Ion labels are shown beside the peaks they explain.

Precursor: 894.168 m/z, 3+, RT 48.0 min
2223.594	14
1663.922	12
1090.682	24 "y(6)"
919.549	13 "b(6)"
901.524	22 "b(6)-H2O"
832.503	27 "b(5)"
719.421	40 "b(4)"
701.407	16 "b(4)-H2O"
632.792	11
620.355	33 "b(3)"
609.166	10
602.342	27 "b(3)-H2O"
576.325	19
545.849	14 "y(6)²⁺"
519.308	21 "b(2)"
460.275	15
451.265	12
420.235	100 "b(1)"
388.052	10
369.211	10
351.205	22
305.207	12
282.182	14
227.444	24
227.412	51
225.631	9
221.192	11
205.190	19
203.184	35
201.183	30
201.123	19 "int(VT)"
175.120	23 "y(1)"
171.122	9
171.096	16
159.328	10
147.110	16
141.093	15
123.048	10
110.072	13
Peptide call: (+304.21)-DVTVLSVAEEQDLLK(+304.21)QER (90%)
Modifications: an iTRAQ 8-plex tag on the N-terminus and an iTRAQ 8-plex tag on K15; Chemical formula: C102[13C]14H198N30[15N]2O39; Share of listed intensity explained: 47%; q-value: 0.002; Precursor neutral mass: 2679.482 Da; Order not fixed by the main ion series: V7-D12, L13-E17

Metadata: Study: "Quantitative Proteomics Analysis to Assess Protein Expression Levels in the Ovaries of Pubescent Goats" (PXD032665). The analysed material came from Capra hircus. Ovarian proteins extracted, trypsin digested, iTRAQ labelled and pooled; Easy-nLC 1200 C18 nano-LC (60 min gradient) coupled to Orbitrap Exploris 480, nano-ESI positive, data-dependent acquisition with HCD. Experimental condition: strain: Anhui white goat; material: ovary; itraq mix: prepubertal and pubertal ovaries. Proteins were proteolysed with trypsin.